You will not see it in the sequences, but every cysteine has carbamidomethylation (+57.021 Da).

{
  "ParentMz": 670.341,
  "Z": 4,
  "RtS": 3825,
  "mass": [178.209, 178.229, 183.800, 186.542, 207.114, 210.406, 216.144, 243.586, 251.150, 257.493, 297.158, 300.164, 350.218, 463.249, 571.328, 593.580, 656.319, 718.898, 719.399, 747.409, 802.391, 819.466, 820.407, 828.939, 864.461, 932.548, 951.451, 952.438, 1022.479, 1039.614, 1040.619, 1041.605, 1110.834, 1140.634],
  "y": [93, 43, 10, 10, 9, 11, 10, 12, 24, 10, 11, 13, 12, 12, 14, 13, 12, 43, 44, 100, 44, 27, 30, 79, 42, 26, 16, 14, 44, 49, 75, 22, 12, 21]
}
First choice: IHVYGYSMAYGPAQHAISTEK(+114.04)IK, medium; alternatively IHVYGYSMAYGPAQHAISTEKIK(+114.04), very low
Source protein: 14 kDa phosphohistidine phosphatase (PHPT1, Q9NRX4)
Residues: 88-110
Protein's organism: Homo sapiens
Precursor neutral mass: 2677.335 Da
What each peak is (first sequence): y13^2 = 747.409 | y14^2 = 828.939 | y12^2 M+1 = 719.399 | b7-H2O = 802.391 | b9 = 1022.479 | y12^2 = 718.898 | y15^2 = 864.461 | b7 = 820.407 | y6 = 819.466 | y7 = 932.548 | b2 = 251.150 | y9 = 1140.634 | b8 = 951.451 | b3 = 350.218 | internal PAQ = 297.158

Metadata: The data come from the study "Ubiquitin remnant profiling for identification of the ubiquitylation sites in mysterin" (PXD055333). The sample is from Homo sapiens. Sample details: strain: HEK293T; material: cells; genotype: mysterin wild type overexpression; extract: K-ε-GG ubiquitin remnant peptide enrichment. The peptides come from proteins digested with trypsin. Mass spectrometer: Orbitrap Fusion Lumos. Fragmentation method: HCD.